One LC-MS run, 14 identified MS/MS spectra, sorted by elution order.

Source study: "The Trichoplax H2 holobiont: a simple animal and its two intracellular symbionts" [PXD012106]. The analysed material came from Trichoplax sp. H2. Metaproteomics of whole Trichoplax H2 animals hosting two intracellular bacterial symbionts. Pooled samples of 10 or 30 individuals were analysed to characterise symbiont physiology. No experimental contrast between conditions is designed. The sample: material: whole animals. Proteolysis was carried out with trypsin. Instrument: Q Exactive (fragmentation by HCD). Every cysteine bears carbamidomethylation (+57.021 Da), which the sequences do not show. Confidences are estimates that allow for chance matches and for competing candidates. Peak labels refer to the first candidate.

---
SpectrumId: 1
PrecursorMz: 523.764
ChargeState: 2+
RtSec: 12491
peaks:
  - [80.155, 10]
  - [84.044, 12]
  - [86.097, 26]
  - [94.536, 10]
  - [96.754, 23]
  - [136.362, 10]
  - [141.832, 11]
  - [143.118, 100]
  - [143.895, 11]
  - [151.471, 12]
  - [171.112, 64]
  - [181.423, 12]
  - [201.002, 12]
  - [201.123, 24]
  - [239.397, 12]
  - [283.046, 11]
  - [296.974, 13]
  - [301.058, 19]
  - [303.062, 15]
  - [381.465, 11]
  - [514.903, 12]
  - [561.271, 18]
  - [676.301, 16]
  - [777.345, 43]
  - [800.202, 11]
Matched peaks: 561.27 [y5], 676.30 [y6 +D], 777.35 [y7 +T], 171.11 [b2 +GI], 143.12 [a2], 201.12 [int VT], 84.04 [immonium Q-NH3], 86.10 [immonium L/I]
Candidates, best first:
1. GIVTDNQGSR - 0.90
Protein match: Peptidase M14 domain-containing protein (TRIADDRAFT_35864, B3RVR7)
Order not fixed by the main ion series: G1-I2, N6-R10

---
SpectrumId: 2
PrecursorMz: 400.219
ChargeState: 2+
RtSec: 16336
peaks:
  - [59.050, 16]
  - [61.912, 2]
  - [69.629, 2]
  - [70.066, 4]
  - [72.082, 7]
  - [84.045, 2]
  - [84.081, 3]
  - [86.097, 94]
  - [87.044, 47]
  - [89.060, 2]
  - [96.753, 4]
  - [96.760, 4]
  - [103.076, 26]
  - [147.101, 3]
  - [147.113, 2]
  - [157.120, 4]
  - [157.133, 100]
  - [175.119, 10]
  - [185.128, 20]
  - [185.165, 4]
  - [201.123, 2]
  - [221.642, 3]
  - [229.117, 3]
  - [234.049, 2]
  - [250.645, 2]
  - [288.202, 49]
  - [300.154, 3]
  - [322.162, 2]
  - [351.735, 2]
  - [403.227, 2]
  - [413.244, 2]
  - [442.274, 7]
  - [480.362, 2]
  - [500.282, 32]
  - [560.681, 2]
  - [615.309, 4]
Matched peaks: 175.12 [y1 +R], 288.20 [y2 +L], 403.23 [y3 +D], 500.28 [y4 +P], 250.65 [y4 2+], 615.31 [y5 +D], 185.13 [b2 +AI], 300.15 [b3 +D], 157.13 [a2], 201.12 [int ID-CO], 229.12 [int ID], 70.07 [immonium P], 86.10 [immonium L/I]
Candidates, best first:
1. AIDPDLR - 0.98
Protein match: Aminopeptidase (TRIADDRAFT_22803, B3RRX5)
Order not fixed by the main ion series: A1-I2

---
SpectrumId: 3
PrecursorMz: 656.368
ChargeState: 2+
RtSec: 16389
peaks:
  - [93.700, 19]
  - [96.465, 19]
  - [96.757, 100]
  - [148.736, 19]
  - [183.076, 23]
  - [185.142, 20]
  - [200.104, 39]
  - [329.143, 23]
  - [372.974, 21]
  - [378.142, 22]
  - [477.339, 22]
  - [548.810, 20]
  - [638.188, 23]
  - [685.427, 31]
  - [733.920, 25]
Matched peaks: 685.43 [y7], 200.10 [b2 +AQ], 329.14 [b3 +E], 183.08 [b2-NH3]
Candidates, best first:
1. AQEAQVPIVTAGK - 0.90
Protein match: FERM domain-containing protein (TRIADDRAFT_19795, B3RHY4)
Order not fixed by the main ion series: A1-Q2, A4-V6, P7-K13

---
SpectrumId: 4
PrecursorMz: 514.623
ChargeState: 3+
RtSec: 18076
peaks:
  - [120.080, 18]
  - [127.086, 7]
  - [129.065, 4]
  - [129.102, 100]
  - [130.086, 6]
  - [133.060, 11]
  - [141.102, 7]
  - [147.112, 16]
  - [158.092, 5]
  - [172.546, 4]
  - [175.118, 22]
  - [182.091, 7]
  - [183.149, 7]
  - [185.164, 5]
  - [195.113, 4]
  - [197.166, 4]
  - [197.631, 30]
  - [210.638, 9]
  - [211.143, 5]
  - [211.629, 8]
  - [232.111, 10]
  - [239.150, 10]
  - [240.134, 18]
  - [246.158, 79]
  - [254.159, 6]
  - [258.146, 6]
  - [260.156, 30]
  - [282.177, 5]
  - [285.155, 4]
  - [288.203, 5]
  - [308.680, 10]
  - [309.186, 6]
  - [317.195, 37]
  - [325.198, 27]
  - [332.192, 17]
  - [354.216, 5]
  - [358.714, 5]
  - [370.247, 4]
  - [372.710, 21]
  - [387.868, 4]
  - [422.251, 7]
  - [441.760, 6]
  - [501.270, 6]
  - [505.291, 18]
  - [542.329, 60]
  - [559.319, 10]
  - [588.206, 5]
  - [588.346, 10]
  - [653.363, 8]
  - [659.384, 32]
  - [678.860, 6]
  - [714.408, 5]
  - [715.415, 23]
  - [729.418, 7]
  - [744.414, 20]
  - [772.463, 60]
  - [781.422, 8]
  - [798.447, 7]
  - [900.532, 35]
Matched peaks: 147.11 [y1 +K], 332.19 [y3 +GQ], 542.33 [y5 +PL], 798.45 [y7 +QQ], 325.20 [b3 +APR], 422.25 [b4 +P], 211.63 [b4 2+], 260.16 [b5 2+ +P], 308.68 [b6 2+ +P], 744.41 [b7 +Q], 372.71 [b7 2+], 129.10 [y1-H2O], 130.09 [y1-NH3], 258.15 [y2-NH3], 653.36 [y6-NH3], 781.42 [y7-NH3], 141.10 [a2]
Candidates, best first:
1. APRPPPQQQPLGQK - 0.99
Protein match: Uncharacterized protein (TRIADDRAFT_56157, B3RXC1)
Order not fixed by the main ion series: A1-R3, P10-L11, G12-Q13

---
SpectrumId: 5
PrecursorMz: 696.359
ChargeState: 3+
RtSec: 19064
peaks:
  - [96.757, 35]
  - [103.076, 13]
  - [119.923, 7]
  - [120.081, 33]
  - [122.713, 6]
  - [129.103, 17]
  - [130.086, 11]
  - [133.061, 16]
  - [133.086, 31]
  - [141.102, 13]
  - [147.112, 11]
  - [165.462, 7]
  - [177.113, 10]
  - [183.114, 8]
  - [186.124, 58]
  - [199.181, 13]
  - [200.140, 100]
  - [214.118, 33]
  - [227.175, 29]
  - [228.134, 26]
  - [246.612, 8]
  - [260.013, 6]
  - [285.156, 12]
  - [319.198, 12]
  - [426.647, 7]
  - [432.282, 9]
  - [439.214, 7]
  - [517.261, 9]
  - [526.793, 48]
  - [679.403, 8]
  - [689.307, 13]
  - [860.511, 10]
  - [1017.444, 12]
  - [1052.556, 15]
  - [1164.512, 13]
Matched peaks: 147.11 [y1 +K], 319.20 [y3 +TA], 432.28 [y4 +I], 860.51 [y8], 214.12 [b2 +NV], 285.16 [b3 +A], 129.10 [y1-H2O], 130.09 [y1-NH3], 200.14 [y2-H2O], 186.12 [a2]
Candidates, best first:
1. NVASNSNDPSLQDTVIITAK - 0.90
Protein match: FERM domain-containing protein (TRIADDRAFT_19795, B3RHY4)
Order not fixed by the main ion series: N1-V2, S4-Q12, D13-I16, T18-A19

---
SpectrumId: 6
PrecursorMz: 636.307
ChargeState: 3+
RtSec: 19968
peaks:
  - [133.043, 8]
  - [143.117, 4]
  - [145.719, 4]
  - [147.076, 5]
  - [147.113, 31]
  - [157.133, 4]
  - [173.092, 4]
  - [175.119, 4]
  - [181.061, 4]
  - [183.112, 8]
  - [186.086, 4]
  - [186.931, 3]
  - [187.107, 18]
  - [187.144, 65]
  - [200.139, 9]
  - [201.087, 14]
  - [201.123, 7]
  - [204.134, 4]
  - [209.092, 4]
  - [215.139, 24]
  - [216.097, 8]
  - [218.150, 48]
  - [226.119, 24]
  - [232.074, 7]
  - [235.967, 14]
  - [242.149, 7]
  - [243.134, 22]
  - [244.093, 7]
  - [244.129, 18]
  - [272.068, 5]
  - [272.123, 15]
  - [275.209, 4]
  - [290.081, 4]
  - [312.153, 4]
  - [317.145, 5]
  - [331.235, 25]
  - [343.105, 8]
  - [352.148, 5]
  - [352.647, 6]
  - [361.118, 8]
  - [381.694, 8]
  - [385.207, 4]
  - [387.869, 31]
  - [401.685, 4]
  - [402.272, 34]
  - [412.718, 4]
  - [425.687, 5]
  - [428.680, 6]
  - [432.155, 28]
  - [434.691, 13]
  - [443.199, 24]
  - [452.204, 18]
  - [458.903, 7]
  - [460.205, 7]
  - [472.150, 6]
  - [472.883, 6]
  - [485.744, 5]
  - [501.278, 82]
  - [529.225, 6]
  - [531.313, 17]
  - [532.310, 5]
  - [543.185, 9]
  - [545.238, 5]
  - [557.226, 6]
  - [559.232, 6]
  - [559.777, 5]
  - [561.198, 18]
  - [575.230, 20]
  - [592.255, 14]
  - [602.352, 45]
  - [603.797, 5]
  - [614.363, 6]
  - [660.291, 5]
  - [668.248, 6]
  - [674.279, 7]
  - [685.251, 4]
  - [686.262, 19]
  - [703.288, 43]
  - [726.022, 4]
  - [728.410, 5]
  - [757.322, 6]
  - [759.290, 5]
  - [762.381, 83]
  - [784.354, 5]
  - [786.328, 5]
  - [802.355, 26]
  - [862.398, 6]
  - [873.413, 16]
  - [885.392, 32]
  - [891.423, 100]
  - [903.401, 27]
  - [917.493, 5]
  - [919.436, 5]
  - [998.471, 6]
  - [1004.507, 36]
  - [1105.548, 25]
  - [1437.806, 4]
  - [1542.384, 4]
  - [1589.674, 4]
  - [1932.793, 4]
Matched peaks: 147.11 [y1 +K], 218.15 [y2 +A], 331.24 [y3 +I], 402.27 [y4 +A], 531.31 [y5 +E], 602.35 [y6 +A], 762.38 [y7 +C], 381.69 [y7 2+], 891.42 [y8 +E], 1004.51 [y9 +I], 1105.55 [y10 +T], 244.13 [b2 +DK], 173.09 [b3 2+ +T], 460.21 [b4 +D], 575.23 [b5 +D], 703.29 [b6 +Q], 352.15 [b6 2+], 802.36 [b7 +V], 401.69 [b7 2+], 903.40 [b8 +T], 452.20 [b8 2+], 200.14 [y2-H2O], 201.12 [y2-NH3], 873.41 [y8-H2O], 226.12 [b2-H2O], 686.26 [b6-NH3], 885.39 [b8-H2O], 443.20 [b8-H2O 2+], 998.47 [b9-H2O], 187.14 [int TI-CO], 201.09 [int AE], 215.14 [int TI], 216.10 [int DQ-CO], 232.07 [int CA], 243.13 [int IE], 244.09 [int DQ], 272.07 [int EC-H2O], 272.12 [int AEA], 290.08 [int EC], 343.11 [int ECA-H2O], 361.12 [int ECA], 385.21 [int AEAI], 432.16 [int CAEA], 133.04 [immonium C(cam)]
Candidates, best first:
1. DKTDDQVTIECAEAIAK - 0.99
Protein match: Isocitrate dehydrogenase [NADP] (TRIADDRAFT_35221, B3RKG9)
Order not fixed by the main ion series: D1-K2

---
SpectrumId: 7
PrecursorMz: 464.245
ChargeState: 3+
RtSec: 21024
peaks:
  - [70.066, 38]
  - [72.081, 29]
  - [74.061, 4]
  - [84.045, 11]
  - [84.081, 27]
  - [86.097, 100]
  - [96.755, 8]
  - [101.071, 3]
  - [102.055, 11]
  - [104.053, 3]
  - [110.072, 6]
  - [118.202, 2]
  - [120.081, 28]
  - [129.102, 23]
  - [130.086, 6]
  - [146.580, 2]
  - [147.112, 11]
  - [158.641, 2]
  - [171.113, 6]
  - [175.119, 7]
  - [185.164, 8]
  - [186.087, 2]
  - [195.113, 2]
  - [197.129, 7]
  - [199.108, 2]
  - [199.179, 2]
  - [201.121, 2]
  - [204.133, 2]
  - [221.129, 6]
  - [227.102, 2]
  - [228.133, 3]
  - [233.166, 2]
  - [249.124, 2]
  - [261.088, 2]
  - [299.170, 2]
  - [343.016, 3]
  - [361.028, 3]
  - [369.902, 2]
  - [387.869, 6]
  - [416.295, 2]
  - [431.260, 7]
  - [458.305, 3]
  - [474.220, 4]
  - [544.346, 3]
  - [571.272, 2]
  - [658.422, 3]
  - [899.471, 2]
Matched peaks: 147.11 [y1 +K], 74.06 [y1 2+], 431.26 [y4 +NAV], 544.35 [y5 +I], 474.22 [b4], 571.27 [b5 +P], 129.10 [y1-H2O], 130.09 [y1-NH3], 199.11 [b2-NH3], 171.11 [int AV], 186.09 [int NA], 227.10 [int EP], 228.13 [int IN], 299.17 [int INA], 70.07 [immonium P], 72.08 [immonium V], 84.05 [immonium E-H2O], 84.08 [immonium K-NH3], 86.10 [immonium L/I], 102.06 [immonium E], 120.08 [immonium F]
Candidates, best first:
1. KSEEPEFINAVK - 0.90
Protein match: FERM domain-containing protein (TRIADDRAFT_19795, B3RHY4)
Order not fixed by the main ion series: K1-E4, E6-F7, N9-V11

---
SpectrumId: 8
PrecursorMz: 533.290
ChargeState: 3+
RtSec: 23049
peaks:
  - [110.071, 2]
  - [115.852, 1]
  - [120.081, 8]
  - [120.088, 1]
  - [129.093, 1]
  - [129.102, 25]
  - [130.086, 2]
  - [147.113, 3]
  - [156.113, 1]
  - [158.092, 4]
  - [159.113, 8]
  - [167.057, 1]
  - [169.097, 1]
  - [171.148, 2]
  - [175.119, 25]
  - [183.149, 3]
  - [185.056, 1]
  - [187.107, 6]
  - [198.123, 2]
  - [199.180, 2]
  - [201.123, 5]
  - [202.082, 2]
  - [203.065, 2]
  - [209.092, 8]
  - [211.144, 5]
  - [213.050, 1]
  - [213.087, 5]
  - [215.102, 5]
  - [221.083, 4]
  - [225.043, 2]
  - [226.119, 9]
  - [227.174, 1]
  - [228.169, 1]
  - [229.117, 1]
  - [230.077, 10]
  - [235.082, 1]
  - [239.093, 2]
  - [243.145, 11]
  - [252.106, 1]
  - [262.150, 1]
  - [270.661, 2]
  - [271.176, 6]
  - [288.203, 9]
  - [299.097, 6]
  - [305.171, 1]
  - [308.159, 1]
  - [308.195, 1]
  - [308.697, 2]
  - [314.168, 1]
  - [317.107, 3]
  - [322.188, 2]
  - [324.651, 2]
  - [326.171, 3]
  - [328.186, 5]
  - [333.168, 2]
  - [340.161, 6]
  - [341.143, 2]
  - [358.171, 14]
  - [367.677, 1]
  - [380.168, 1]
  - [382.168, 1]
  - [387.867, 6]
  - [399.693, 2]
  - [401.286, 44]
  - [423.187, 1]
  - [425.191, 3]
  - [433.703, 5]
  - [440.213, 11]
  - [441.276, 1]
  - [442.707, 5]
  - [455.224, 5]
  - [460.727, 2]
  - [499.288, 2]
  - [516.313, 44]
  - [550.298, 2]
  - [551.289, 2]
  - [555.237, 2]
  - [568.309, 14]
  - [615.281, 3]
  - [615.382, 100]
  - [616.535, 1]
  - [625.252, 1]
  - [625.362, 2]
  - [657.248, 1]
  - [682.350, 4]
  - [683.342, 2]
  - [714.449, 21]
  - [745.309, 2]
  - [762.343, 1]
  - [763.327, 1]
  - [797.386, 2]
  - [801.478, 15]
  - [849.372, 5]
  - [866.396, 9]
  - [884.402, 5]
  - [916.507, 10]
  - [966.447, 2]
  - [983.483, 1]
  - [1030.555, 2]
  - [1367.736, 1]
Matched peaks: 175.12 [y1 +R], 288.20 [y2 +L], 401.29 [y3 +L], 516.31 [y4 +D], 615.38 [y5 +V], 308.20 [y5 2+], 714.45 [y6 +V], 801.48 [y7 +S], 916.51 [y8 +D], 1030.56 [y9 +N], 243.15 [b2 +NK], 358.17 [b3 +D], 455.22 [b4 +P], 568.31 [b5 +L], 682.35 [b6 +N], 884.40 [b8 +DS], 442.71 [b8 2+], 983.48 [b9 +V], 158.09 [y1-NH3], 271.18 [y2-NH3], 499.29 [y4-NH3], 226.12 [b2-NH3], 340.16 [b3-H2O], 341.14 [b3-NH3], 550.30 [b5-H2O], 333.17 [b6-NH3 2+], 866.40 [b8-H2O], 433.70 [b8-H2O 2+], 966.45 [b9-NH3], 159.11 [int SV-CO], 169.10 [int SV-H2O], 183.15 [int PL-CO], 185.06 [int DS-H2O], 187.11 [int SV], 199.18 [int LL-CO], 201.12 [int DL-CO], 202.08 [int ND-CO], 203.07 [int DS], 211.14 [int PL], 213.09 [int DP], 215.10 [int VD], 227.17 [int LL], 229.12 [int DL], 230.08 [int ND], 299.10 [int NDS-H2O], 314.17 [int VVD], 317.11 [int NDS], 326.17 [int DPL], 328.19 [int VDL], 440.21 [int DPLN]
Candidates, best first:
1. NKDPLNDSVVDLLR - 0.98
Protein match: Myosin motor domain-containing protein (TRIADDRAFT_20764, B3RQ46)
Order not fixed by the main ion series: N1-K2

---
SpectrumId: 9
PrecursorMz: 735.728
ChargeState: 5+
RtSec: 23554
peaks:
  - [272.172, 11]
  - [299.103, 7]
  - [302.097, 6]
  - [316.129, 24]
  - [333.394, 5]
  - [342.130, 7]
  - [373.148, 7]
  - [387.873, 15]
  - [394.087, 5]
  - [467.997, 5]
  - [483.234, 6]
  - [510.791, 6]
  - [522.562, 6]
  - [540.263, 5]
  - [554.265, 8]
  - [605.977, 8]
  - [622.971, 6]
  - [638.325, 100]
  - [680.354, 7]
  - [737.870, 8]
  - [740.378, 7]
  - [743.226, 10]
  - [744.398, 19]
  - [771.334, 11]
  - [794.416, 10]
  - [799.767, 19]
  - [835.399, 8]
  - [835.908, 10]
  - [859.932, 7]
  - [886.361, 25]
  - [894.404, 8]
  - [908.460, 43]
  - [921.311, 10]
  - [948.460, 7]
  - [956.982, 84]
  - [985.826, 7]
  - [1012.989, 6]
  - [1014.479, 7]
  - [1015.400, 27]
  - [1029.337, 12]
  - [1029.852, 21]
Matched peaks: 744.40 [y6], 680.35 [y11 2+], 737.87 [y12 2+ +D], 794.42 [y13 2+ +I], 859.93 [y14 2+ +M], 908.46 [y15 2+ +P], 605.98 [y15 3+], 956.98 [y16 2+ +P], 638.33 [y16 3+], 771.33 [b6], 886.36 [b7 +D], 1015.40 [b8 +E], 948.46 [y16-NH3 2+], 1012.99 [y17-NH3 2+], 302.10 [int DGE], 316.13 [int EW], 342.13 [int PED], 373.15 [int GEW], 554.27 [int PPMID]
Candidates, best first:
1. KPEDWDDEMDGEWEPPMIDNPEFKGEWKPK - 0.90
Protein match: Calreticulin (TRIADDRAFT_63359, B3S3X6)
Order not fixed by the main ion series: K1-D6, M9-E14, N20-K24, G25-K30

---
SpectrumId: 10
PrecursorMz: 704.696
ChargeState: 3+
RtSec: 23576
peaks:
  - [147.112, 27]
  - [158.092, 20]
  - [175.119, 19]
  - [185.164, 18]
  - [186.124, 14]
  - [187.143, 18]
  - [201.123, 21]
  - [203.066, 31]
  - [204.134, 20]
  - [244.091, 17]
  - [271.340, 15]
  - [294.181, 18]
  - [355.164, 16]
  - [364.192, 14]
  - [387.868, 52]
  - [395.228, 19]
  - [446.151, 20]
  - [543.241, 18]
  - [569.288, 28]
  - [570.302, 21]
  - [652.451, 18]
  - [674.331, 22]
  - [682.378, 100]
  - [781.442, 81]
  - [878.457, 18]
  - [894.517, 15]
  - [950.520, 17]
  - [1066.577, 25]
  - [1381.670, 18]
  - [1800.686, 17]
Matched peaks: 147.11 [y1 +K], 294.18 [y2 +F], 395.23 [y3 +T], 569.29 [y5 +SS], 682.38 [y6 +L], 781.44 [y7 +V], 894.52 [y8 +I], 1066.58 [y10 +GD], 674.33 [b7], 201.12 [int LS], 203.07 [int SD], 244.09 [int DAG]
Candidates, best first:
1. TSVDLSAVSDAGDIVLSSTFK - 0.90
Protein match: Glycosyl hydrolase family 13 catalytic domain-containing protein (TRIADDRAFT_52838, B3RKN9)
Order not fixed by the main ion series: T1-A7, V8-A11, G12-D13

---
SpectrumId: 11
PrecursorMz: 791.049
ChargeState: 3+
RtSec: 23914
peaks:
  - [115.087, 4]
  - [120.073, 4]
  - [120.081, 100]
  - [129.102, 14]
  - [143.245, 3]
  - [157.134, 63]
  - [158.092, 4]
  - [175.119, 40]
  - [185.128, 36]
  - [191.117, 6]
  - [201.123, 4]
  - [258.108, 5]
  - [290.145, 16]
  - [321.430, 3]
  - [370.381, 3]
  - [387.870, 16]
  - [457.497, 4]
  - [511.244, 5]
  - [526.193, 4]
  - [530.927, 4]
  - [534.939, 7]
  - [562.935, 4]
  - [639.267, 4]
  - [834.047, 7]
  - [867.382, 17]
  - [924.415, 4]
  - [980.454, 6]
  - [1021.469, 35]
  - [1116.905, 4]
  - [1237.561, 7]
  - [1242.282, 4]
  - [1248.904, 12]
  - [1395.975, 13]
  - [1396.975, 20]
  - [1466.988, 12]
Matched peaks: 175.12 [y1 +R], 924.42 [y7], 1021.47 [y8 +P], 511.24 [y8 2+], 526.19 [b5], 639.27 [b6 +I], 867.38 [b8 +DI], 980.45 [b9 +L], 1237.56 [b11 +QE], 158.09 [y1-NH3], 258.11 [int QE], 120.08 [immonium F]
Candidates, best first:
1. DSEGHIDILQEIPSAEEFWR - 0.90
Protein match: JmjC domain-containing protein (TRIADDRAFT_64017, B3RZL6)
Order not fixed by the main ion series: D1-H5, D7-I8, Q10-E11, S14-W19

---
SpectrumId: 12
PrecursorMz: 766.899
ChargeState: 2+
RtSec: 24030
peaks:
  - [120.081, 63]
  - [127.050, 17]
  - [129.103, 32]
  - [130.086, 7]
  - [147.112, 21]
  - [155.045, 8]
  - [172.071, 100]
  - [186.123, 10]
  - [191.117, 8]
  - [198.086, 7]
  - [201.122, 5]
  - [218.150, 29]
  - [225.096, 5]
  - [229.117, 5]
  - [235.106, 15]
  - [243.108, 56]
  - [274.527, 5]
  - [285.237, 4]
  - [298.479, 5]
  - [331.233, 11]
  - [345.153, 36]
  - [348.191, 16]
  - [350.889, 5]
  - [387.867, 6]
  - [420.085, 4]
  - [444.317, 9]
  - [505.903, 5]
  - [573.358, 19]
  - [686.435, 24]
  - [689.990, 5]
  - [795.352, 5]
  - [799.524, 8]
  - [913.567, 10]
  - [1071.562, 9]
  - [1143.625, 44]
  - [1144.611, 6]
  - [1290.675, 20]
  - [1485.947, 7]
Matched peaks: 147.11 [y1 +K], 218.15 [y2 +A], 331.23 [y3 +L], 444.32 [y4 +L], 573.36 [y5 +E], 799.52 [y7 +LL], 913.57 [y8 +N], 1143.63 [y10 +DD], 172.07 [b2 +GN], 243.11 [b3 +A], 129.10 [y1-H2O], 130.09 [y1-NH3], 201.12 [y2-NH3], 155.05 [b2-NH3], 225.10 [b3-H2O], 120.08 [immonium F]
Candidates, best first:
1. GNAFDDNLLELLAK - 0.99
Protein match: Methyltransferase domain-containing protein (TRIADDRAFT_56139, B3RXA4)
Order not fixed by the main ion series: G1-N2

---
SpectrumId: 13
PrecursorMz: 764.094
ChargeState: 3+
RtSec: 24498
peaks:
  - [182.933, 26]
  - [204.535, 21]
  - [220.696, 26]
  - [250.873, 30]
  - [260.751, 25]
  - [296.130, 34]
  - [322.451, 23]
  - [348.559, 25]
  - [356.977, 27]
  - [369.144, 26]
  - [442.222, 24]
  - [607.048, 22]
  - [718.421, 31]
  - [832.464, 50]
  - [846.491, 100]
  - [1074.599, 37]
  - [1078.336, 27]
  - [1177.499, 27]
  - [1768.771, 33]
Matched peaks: 846.49 [y8], 296.13 [b3 +TGH], 718.42 [b7], 832.46 [b8 +N], 1074.60 [b10 +LE]
Candidates, best first:
1. TGHPLIVNLEEQLSDGLTLIK - 0.90
Protein match: Calponin-homology (CH) domain-containing protein (TRIADDRAFT_58054, B3S2K1)
Order not fixed by the main ion series: T1-H3, P4-V7, L9-E10, E11-L13, S14-K21

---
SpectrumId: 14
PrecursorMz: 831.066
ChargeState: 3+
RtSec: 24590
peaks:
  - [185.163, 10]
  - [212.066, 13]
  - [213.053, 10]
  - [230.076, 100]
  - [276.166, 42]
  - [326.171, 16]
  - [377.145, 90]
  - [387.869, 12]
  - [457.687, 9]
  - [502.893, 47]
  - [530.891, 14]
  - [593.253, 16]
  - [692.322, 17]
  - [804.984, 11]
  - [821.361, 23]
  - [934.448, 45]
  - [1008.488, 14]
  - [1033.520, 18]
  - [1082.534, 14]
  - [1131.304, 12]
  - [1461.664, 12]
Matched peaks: 276.17 [y2 +TR], 593.25 [y5 +DSD], 692.32 [y6 +V], 821.36 [y7 +E], 934.45 [y8 +I], 1033.52 [y9 +V], 1008.49 [y18 2+], 230.08 [b2 +DN], 377.15 [b3 +F], 212.07 [b2-H2O], 213.05 [b2-NH3], 326.17 [int VPE]
Candidates, best first:
1. DNFVPEVSELAQEVIEVDSDTR - 0.90
Protein match: Small ribosomal subunit protein eS17 (TRIADDRAFT_37356, B3RRT8)
Order not fixed by the main ion series: D1-N2, P5-E13, D18-D20, T21-R22